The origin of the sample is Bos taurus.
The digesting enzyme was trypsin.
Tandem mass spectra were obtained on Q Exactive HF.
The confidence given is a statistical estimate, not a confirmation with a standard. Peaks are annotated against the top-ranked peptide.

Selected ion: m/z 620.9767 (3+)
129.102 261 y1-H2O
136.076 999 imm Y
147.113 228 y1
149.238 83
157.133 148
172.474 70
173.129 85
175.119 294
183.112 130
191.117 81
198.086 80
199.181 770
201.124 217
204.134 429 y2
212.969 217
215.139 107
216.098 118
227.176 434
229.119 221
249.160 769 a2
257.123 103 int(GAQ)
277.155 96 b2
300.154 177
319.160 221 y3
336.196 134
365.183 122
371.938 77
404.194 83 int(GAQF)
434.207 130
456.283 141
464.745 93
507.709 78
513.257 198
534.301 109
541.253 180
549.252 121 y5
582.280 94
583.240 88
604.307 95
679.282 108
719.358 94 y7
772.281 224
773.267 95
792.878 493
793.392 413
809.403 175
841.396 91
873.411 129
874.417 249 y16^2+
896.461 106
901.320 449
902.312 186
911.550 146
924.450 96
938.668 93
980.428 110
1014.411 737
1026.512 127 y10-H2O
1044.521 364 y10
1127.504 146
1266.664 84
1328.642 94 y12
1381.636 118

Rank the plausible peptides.
LYGAQFHPEVGLTEN[+0.9840]GK (confidence 0.99)